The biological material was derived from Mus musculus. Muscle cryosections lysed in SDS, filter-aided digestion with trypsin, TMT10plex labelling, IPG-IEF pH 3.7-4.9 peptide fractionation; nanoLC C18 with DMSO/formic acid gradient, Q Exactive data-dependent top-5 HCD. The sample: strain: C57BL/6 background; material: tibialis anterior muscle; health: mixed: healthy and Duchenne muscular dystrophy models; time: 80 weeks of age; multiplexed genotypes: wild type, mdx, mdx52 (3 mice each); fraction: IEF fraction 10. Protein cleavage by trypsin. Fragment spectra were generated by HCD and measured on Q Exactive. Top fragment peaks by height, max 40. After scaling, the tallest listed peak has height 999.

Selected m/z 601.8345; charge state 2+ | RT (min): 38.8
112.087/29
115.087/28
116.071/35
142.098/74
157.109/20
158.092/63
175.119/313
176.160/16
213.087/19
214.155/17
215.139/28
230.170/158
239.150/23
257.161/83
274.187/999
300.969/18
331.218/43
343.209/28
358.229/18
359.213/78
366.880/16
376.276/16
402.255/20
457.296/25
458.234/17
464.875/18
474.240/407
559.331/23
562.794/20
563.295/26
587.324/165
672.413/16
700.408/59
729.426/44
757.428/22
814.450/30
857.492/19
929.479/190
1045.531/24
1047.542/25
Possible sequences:
- (+229.16)-EDILGGDVR - 99%
Error: +3.2 ppm; Intensity explained: 84%; Protein: Xin actin-binding repeat-containing protein 2 (Xirp2, Q4U4S6); Protein's organism: Mus musculus; Precursor neutral mass: 1201.654 Da; Order not fixed by the main ion series: none
Explained peaks:
112.087/29 imm R-NH3
115.087/28 none
116.071/35 none
142.098/74 none
157.109/20 y1-H2O
158.092/63 y1-NH3
175.119/313 y1
176.160/16 none
213.087/19 none
214.155/17 none
215.139/28 none
230.170/158 intact tag
239.150/23 none
257.161/83 y2-NH3
274.187/999 y2
300.969/18 none
331.218/43 a1
343.209/28 none
358.229/18 none
359.213/78 b1
366.880/16 none
376.276/16 none
402.255/20 none
457.296/25 none
458.234/17 none
464.875/18 none
474.240/407 b2
559.331/23 a3
562.794/20 none
563.295/26 none
587.324/165 b3
672.413/16 a4
700.408/59 b4
729.426/44 y7
757.428/22 b5
814.450/30 b6
857.492/19 none
929.479/190 b7
1045.531/24 none
1047.542/25 none